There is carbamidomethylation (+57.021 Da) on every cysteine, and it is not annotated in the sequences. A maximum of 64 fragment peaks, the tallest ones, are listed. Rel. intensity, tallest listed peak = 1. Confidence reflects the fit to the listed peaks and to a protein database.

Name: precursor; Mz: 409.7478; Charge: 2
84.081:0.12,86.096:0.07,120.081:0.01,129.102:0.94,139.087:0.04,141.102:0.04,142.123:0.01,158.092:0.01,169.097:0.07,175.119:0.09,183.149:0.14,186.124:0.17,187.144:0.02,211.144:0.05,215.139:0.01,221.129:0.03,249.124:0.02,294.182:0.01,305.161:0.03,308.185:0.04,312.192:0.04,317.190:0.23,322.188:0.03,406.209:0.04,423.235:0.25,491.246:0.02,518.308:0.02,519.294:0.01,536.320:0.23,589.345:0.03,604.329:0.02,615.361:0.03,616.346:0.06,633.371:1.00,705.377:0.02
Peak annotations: Imm-K-NH3 84.081, Imm-L/I 86.096, Imm-F 120.081, y1-NH3 158.092, b2-NH3 169.097, y1 175.119, internal PL-CO 183.149, b2 186.124, internal LT-CO 187.144, internal PL 211.144, internal LT 215.139, internal TF-CO 221.129, internal TF 249.124, internal PLT-H2O 294.182, y2-NH3 305.161, y5-H2O++ 308.185, internal PLT 312.192, y5++ 317.190, y2 322.188, y3-NH3 406.209, y3 423.235, y4-H2O 518.308, y4-NH3 519.294, y4 536.320, y5-H2O 615.361, y5-NH3 616.346, y5 633.371
Match: GKPLTFR (near certain)
Formula: C38H63N11O9; Calculated monoisotopic mass: 817.4810 Da; Explained intensity: 72%; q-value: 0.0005; Source protein: peptidylprolyl isomerase (KIW84_072207, A0A9D4VMD4); Taxon: Pisum sativum

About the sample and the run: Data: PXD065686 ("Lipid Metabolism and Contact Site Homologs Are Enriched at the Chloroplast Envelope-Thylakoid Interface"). Organism: Lathyrus oleraceus. Conditions of this sample: material: chloroplast membrane fraction; extract: sucrose gradient membrane fraction, in-gel tryptic digest. Enzyme used for proteolysis: trypsin. Which instrument? Orbitrap Eclipse.